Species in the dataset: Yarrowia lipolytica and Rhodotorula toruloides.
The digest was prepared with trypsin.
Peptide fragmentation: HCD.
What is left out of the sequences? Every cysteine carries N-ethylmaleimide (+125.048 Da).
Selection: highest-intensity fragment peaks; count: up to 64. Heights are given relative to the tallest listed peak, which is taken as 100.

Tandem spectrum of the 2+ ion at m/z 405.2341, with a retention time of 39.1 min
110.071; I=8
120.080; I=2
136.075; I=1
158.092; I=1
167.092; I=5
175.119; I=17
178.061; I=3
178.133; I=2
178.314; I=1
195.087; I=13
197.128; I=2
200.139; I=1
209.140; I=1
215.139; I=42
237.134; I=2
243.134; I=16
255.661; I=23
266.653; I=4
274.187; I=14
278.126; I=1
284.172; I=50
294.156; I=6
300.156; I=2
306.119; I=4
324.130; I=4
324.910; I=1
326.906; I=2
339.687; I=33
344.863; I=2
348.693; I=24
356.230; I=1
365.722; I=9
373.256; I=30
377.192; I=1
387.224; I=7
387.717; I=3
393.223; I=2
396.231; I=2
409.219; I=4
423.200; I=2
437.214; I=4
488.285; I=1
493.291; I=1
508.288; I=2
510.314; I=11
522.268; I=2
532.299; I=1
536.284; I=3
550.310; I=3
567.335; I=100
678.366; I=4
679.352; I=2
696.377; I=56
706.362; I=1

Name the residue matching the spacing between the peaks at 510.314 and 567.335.
Between the peaks lies a gap of 57.021, matching glycine (G), for which the residue mass is 57.021.

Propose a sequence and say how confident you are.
{"LEGHVVR": "99%"}

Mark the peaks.
m/z 110.071: H immonium
m/z 158.092: y1-NH3
m/z 167.092: internal GH-CO
m/z 175.119: y1
m/z 195.087: internal GH
m/z 209.140: internal HV-CO
m/z 215.139: a2
m/z 237.134: internal HV
m/z 243.134: b2
m/z 255.661: y4²⁺
m/z 274.187: y2
m/z 284.172: y5²⁺
m/z 294.156: internal GHV
m/z 300.156: b3
m/z 306.119: internal EGH-H2O
m/z 324.130: internal EGH
m/z 339.687: y6-H2O²⁺
m/z 348.693: y6²⁺
m/z 356.230: y3-NH3
m/z 373.256: y3
m/z 393.223: internal GHVV
m/z 396.231: precursor-H2O²⁺
m/z 409.219: a4
m/z 423.200: internal EGHV
m/z 437.214: b4
m/z 493.291: y4-NH3
m/z 508.288: a5
m/z 510.314: y4
m/z 536.284: b5
m/z 550.310: y5-NH3
m/z 567.335: y5
m/z 678.366: y6-H2O
m/z 679.352: y6-NH3
m/z 696.377: y6

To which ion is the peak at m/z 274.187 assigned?
For m/z 274.187, the assignment is y2: the last 2 residues (VR), charge 1+.

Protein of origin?
Rab GDP dissociation inhibitor (Rt10032_c05g2291, A0A511KFS5, Rhodotorula toruloides), residues 303 to 309 (other genes whose proteins hold it: 2).

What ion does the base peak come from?
m/z 567.335, ion y5, the last 5 residues (GHVVR), charge 1+.

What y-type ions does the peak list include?
y1, y2, y3, y4, y5 and y6.